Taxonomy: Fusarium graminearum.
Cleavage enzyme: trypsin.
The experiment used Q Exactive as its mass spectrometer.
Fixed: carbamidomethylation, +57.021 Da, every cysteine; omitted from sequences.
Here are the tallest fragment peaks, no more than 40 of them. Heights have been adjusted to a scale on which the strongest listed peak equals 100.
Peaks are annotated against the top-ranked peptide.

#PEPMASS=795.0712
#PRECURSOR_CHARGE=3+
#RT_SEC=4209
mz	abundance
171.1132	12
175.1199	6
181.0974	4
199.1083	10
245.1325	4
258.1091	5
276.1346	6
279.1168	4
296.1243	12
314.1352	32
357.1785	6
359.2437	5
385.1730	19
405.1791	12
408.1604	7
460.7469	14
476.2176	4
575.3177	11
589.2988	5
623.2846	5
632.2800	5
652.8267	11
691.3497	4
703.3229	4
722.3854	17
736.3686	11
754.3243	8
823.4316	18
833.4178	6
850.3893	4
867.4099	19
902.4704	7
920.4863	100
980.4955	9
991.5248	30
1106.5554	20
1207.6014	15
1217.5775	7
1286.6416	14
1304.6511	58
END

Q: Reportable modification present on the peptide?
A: No, none to report.

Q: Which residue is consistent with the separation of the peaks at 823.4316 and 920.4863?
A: With a residue mass of 97.0528, proline (P) matches the gap of 97.0547.

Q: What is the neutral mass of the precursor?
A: 2382.192 Da [(m/z − 1.00728) × 3].

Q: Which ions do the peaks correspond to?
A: {"175.1199": "y1 +R", "359.2437": "y3 +AL", "575.3177": "y5 +SE", "722.3854": "y6 +F", "823.4316": "y7 +T", "920.4863": "y8 +P", "460.7469": "y8^2+", "991.5248": "y9 +A", "1106.5554": "y10 +D", "1207.6014": "y11 +T", "1304.6511": "y12 +P", "652.8267": "y12^2+", "589.2988": "b5", "736.3686": "b6 +F", "867.4099": "b7 +M", "980.4955": "b8 +I", "902.4704": "y8-18", "1286.6416": "y12-18", "850.3893": "b7-17", "171.1132": "internal PT-28", "181.0974": "internal PT-18", "199.1083": "internal PT", "245.1325": "internal MI", "258.1091": "internal QE", "276.1346": "internal FQ", "279.1168": "internal FM", "296.1243": "internal PTD-18", "314.1352": "internal PTD", "385.1730": "internal PTDA", "405.1791": "internal FQE", "408.1604": "internal EFM", "476.2176": "internal AFQE"}

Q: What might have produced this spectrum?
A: LAFQEFMIVPTDAPTFSEALR
Probability correct: 99%

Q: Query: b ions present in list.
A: b5, b6, b7 and b8.

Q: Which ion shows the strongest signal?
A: At m/z 920.4863: y8, corresponding to the last 8 residues (PTFSEALR), charge 1+.